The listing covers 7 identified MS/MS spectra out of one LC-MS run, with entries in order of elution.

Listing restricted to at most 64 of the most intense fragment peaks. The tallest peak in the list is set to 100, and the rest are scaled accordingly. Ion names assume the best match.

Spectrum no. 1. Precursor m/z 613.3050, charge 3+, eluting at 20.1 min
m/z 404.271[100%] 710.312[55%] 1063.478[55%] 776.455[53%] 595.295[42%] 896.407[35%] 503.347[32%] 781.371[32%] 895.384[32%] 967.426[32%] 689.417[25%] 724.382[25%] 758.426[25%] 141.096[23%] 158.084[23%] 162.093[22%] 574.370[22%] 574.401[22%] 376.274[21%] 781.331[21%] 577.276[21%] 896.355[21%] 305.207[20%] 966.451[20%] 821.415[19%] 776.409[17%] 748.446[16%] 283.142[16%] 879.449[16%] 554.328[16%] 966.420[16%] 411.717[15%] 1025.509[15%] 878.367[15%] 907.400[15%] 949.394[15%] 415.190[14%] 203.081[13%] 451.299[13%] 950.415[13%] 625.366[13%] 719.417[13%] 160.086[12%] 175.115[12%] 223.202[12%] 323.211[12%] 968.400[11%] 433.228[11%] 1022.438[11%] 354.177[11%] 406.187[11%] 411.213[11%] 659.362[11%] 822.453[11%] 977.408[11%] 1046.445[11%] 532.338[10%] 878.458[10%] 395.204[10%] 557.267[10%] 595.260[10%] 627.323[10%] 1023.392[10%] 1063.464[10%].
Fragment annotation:
y4+: 595.295
y5+ +D: 710.312
y7+ +NA: 895.384
y8+ +A: 966.420
y9+ +P: 1063.478
b2+ +[iTRAQ8plex]-VV: 503.347
y3-NH3+: 415.190
y4-H2O+: 577.276
y7-NH3+: 878.367
y8-NH3+: 949.394
y9-NH3+: 1046.445
b5-NH3+: 758.426
internal-PAN: 283.142
internal-PANA: 354.177
Candidate peptides:
#1 [iTRAQ8plex]-VVANSPANADYQER (high, 90%)
Bond coverage: 6 of 13
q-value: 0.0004

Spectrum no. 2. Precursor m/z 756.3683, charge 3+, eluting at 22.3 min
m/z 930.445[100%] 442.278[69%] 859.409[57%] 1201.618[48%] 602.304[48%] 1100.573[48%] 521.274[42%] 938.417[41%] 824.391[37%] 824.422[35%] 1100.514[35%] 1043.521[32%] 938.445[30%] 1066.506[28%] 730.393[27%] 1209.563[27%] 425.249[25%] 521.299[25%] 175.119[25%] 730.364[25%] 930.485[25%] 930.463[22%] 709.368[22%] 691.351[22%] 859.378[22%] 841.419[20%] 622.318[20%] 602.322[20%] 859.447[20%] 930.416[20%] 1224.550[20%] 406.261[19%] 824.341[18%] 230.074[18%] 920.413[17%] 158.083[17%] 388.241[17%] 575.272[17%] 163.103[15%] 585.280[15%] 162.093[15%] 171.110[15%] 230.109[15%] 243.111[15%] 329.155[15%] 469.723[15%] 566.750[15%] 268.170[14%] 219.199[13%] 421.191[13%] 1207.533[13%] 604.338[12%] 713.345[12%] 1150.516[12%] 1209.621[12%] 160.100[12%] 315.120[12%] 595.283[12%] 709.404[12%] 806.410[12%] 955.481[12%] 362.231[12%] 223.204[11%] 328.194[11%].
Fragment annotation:
y1+ +R: 175.119
y4+ +PGI: 442.278
y5+ +C[Carbamidomethyl]: 602.304
y6+ +Q: 730.364
y7+ +E: 859.409
y8+ +A: 930.445
y9+ +L: 1043.521
y10+ +G: 1100.573
y11+ +T: 1201.618
b1+ +[iTRAQ8plex]-T: 406.261
b4+ +DTS: 709.368
b5+ +D: 824.391
b6+ +N: 938.445
b7+ +Q: 1066.506
b9+ +TG: 1224.550
y3-NH3+: 328.194
y4-NH3+: 425.249
y5-NH3+: 585.280
y6-NH3+: 713.345
b4-H2O+: 691.351
b6-H2O+: 920.413
b8-NH3+: 1150.516
b9-NH3+: 1207.533
internal-NQ: 243.111
Candidate peptides:
#1 [iTRAQ8plex]-TDTSDNQTGLAEQC[Carbamidomethyl]PGIR (very high, 99%)
Bond coverage: 13 of 17
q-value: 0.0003

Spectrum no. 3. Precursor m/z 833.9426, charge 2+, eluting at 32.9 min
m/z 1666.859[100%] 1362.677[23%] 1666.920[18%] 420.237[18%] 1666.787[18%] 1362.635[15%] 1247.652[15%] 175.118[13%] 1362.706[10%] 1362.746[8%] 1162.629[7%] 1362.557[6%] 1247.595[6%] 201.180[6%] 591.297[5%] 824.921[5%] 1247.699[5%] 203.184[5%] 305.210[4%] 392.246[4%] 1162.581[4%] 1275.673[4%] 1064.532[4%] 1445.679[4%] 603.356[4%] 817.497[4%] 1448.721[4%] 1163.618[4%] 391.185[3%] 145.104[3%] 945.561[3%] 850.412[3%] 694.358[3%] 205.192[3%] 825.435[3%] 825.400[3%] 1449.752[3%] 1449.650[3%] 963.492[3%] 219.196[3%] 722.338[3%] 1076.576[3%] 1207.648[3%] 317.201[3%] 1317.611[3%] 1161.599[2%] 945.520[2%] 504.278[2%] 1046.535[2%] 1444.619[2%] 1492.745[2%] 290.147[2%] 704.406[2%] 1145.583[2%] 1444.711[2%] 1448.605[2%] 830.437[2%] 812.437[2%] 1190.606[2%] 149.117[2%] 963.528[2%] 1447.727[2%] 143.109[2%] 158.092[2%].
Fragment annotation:
y1+ +R: 175.118
y2+ +D: 290.147
y4+ +LT: 504.278
y5+ +V: 603.356
y6+ +T: 704.406
y8+ +QL: 945.520
y9+ +M: 1076.576
y10+ +N: 1190.606
y11+ +G: 1247.652
b1+ +[iTRAQ8plex]-D: 420.237
b3+ +GN: 591.297
b4+ +M: 722.338
b5+ +Q: 850.412
b6+ +L: 963.492
b7+ +T: 1064.532
b8+ +V: 1163.618
b11+ +LTD: 1492.745
y1-NH3+: 158.092
b7-H2O+: 1046.535
b8-H2O+: 1145.583
a1+: 392.246
precursor-H2O++: 824.921
precursor-NH3++: 825.435
Candidate peptides:
#1 [iTRAQ8plex]-DGNMQLTVLTDR (very high, 99%)
Bond coverage: 10 of 11
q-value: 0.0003

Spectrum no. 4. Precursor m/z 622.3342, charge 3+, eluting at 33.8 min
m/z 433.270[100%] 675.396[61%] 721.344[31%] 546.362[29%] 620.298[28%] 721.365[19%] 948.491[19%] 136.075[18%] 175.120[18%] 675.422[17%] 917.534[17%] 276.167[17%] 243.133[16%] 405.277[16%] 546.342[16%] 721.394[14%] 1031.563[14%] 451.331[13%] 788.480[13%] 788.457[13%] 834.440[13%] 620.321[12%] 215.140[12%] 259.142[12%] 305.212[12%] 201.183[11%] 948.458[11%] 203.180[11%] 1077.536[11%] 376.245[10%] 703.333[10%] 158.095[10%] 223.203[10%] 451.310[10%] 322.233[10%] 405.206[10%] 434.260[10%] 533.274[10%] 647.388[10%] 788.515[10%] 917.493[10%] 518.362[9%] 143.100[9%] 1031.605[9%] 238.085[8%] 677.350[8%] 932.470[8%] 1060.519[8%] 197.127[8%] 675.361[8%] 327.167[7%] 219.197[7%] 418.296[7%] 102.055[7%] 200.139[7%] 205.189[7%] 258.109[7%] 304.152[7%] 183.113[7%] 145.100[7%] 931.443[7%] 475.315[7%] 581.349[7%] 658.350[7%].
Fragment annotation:
y1+ +R: 175.120
y2+ +T: 276.167
y3+ +E: 405.206
y4+ +Q: 533.274
y5+ +S: 620.298
y6+ +T: 721.344
y7+ +L: 834.440
y8+ +N: 948.491
y9+ +E: 1077.536
b1+ +[iTRAQ8plex]-Q: 433.270
b2+ +L: 546.362
b3+ +E: 675.396
b4+ +L: 788.480
b5+ +E: 917.534
b6+ +N: 1031.563
y1-NH3+: 158.095
y2-NH3+: 259.142
y6-H2O+: 703.333
y8-NH3+: 931.443
a1+: 405.277
a2+: 518.362
internal-LT-H2O: 197.127
internal-LT: 215.140
internal-LE: 243.133
internal-QE: 258.109
immonium E: 102.055
whole tag: 305.212
Candidate peptides:
#1 [iTRAQ8plex]-QLELENLTSQETR (very high, 99%)
Bond coverage: 12 of 12
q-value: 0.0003

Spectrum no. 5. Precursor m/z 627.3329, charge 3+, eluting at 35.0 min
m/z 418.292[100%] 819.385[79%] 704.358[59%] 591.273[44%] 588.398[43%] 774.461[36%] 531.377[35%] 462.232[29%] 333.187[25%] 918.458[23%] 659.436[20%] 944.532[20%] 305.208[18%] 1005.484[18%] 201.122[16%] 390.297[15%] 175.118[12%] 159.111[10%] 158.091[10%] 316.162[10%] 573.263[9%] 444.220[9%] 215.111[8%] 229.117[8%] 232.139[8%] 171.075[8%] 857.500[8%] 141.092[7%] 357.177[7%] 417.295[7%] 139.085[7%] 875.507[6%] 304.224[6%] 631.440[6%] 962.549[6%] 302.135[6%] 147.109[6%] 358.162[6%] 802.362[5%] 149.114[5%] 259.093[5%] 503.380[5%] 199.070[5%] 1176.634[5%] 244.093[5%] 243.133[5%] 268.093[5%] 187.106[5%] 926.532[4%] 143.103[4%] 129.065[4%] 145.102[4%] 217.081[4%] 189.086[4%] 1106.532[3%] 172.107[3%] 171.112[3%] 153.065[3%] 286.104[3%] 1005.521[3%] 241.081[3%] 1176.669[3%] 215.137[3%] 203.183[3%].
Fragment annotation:
y1+ +R: 175.118
y2+ +G: 232.139
y3+ +T: 333.187
y4+ +E: 462.232
y5+ +E: 591.273
y6+ +L: 704.358
y7+ +D: 819.385
y8+ +V: 918.458
y9+ +S: 1005.484
y10+ +T: 1106.532
b1+ +[iTRAQ8plex]-I: 418.292
b2+ +L: 531.377
b3+ +G: 588.398
b4+ +A: 659.436
b5+ +D: 774.461
b6+ +T: 875.507
b7+ +S: 962.549
b9+ +VD: 1176.634
y1-NH3+: 158.091
y2-NH3+: 215.111
y3-NH3+: 316.162
y4-H2O+: 444.220
y5-H2O+: 573.263
y7-NH3+: 802.362
b6-H2O+: 857.500
b7-H2O+: 944.532
a1+: 390.297
a2+: 503.380
a4+: 631.440
internal-GA: 129.065
internal-SV-CO: 159.111
internal-TS-H2O: 171.075
internal-LG: 171.112
internal-SV: 187.106
internal-TS: 189.086
internal-DT-H2O: 199.070
internal-DL-CO: 201.122
internal-LE-CO: 215.137
internal-DT: 217.081
internal-DL: 229.117
internal-EE-H2O: 241.081
internal-LE: 243.133
internal-GAD: 244.093
internal-EE: 259.093
internal-SVD: 302.135
internal-LGAD: 357.177
internal-DLE: 358.162
Candidate peptides:
#1 [iTRAQ8plex]-ILGADTSVDLEETGR (very high, 99%)
Bond coverage: 14 of 14
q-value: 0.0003

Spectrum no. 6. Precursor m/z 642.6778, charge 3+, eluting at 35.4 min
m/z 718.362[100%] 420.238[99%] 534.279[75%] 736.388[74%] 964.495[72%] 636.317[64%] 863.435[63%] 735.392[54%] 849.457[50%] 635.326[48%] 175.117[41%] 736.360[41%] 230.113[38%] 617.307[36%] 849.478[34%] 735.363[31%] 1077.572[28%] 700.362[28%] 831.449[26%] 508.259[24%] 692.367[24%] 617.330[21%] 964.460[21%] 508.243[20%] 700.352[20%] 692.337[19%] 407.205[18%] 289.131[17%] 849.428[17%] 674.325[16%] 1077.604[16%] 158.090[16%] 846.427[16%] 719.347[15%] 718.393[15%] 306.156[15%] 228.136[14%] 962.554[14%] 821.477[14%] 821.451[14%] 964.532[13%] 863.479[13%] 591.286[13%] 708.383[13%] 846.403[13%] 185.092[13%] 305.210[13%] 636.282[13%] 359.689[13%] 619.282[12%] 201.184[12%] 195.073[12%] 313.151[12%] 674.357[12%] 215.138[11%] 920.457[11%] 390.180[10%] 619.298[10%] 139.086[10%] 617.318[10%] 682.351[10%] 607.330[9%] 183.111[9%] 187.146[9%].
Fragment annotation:
y1+ +R: 175.117
y2+ +M: 306.156
y3+ +T: 407.205
y4+ +T: 508.259
y5+ +Q: 636.317
y6+ +V: 735.392
y7+ +Q: 863.435
y8+ +T: 964.495
y9+ +L: 1077.572
b1+ +[iTRAQ8plex]-D: 420.238
b2+ +N: 534.279
b3+ +T: 635.326
b4+ +T: 736.388
b5+ +L: 849.457
b6+ +L: 962.554
y1-NH3+: 158.090
y2-NH3+: 289.131
y3-NH3+: 390.180
y5-NH3+: 619.282
y7-NH3+: 846.403
b3-H2O+: 617.318
b4-H2O+: 718.362
b4-NH3+: 719.347
b5-H2O+: 831.449
a3+: 607.330
a4+: 708.383
internal-TL: 215.138
internal-TQ: 230.113
whole tag: 305.210
Candidate peptides:
#1 [iTRAQ8plex]-DNTTLLTQVQTTMR (very high, 99%)
Bond coverage: 13 of 13
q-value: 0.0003

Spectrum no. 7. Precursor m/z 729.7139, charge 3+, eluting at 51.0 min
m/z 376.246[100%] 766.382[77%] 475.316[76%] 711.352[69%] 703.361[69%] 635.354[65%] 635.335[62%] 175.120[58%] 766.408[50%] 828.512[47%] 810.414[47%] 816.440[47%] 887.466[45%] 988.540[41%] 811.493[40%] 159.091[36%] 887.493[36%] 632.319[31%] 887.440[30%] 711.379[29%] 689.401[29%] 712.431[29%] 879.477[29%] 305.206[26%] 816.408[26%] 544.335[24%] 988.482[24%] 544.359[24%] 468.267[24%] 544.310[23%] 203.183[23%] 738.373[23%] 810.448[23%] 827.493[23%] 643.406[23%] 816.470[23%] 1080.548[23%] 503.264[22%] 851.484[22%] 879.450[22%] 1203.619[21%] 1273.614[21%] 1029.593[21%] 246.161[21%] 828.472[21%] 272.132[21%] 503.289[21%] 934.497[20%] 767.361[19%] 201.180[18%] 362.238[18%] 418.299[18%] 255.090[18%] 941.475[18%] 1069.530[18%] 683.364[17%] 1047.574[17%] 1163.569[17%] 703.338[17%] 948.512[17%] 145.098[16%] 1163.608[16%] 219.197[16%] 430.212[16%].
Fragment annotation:
y1+ +R: 175.120
y7+: 689.401
y10+ +LNM: 1047.574
b1+ +[iTRAQ8plex]-Y: 468.267
b3+ +NE: 711.352
b4+ +V: 810.414
b5+ +M: 941.475
b6+ +Q: 1069.530
a3+: 683.364
Candidate peptides:
#1 [iTRAQ8plex]-YNEVMQALNMSAALTAR (high, 90%)
Bond coverage: 8 of 16
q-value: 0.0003

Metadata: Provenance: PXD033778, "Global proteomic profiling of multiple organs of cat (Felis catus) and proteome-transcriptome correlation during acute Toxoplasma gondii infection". The analysed material came from Felis catus. Sample conditions: time: 7 days post-infection. The protease here was trypsin. Recorded on TripleTOF 5600.